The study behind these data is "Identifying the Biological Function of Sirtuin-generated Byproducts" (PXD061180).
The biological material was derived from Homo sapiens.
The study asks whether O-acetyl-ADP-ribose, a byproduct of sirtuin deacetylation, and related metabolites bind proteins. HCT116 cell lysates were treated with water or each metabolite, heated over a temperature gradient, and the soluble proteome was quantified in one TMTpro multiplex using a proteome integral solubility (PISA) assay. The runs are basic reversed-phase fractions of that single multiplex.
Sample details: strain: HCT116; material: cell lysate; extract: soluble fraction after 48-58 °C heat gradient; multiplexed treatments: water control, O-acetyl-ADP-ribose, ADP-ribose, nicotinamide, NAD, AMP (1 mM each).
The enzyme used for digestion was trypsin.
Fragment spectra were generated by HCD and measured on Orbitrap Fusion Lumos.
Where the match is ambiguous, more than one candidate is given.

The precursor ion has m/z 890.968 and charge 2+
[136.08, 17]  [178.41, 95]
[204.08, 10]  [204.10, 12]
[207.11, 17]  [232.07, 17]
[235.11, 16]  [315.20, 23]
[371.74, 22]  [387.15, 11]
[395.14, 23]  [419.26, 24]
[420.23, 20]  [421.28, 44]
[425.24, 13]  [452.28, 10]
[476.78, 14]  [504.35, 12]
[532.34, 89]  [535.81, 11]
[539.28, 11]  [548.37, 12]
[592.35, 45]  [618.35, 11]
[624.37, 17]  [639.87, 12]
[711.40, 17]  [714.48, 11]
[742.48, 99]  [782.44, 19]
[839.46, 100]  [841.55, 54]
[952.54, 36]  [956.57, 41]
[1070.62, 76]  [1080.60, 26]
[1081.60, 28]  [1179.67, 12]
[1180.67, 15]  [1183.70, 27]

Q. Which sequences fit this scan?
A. [TMTpro]-NLPLVDNIC[Carbamidomethyl]AYAN
Estimated confidence: 0.99

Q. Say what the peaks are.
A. 136.08: Imm-Y, 204.10: y2, 395.14: C[Carbamidomethyl]AY internal, 419.26: b1, 425.24: PLVD internal, 504.35: a2, 532.34: b2, 539.28: PLVDN internal, 714.48: a4, 742.48: b4, 841.55: b5, 956.57: b6, 1070.62: b7, 1183.70: b8

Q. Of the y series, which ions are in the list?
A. y2.

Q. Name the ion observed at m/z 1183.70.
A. Identity of m/z 1183.70: b8 - the first 8 residues (NLPLVDNI), charge 1+.

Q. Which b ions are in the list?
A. b1, b2, b4, b5, b6, b7 and b8.